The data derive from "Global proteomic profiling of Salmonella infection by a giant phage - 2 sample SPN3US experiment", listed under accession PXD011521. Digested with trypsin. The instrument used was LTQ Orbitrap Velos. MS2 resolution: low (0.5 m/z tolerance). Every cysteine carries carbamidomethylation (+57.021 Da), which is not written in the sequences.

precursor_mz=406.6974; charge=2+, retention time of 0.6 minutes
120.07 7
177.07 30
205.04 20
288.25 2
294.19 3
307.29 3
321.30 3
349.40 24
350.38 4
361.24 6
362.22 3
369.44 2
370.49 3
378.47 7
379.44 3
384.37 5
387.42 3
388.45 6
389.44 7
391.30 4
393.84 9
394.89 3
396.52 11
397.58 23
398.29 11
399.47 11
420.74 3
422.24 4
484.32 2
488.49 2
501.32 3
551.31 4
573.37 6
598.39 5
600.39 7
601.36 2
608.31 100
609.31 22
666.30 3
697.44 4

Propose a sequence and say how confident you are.
GFGEQFK
Match confidence: high
Other candidates: -

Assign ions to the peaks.
imm(F) = 120.07; a2 = 177.07; b2 = 205.04; y2 = 294.19; b4 = 391.30; precursor-H2O^2 = 397.58; y3 = 422.24; b5-H2O = 501.32; y4 = 551.31; y5 = 608.31; y5+i = 609.31; b6 = 666.30

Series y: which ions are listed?
y2, y3, y4 and y5.

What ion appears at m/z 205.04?
At m/z 205.04: b2, corresponding to the first 2 residues (GF), charge 1+.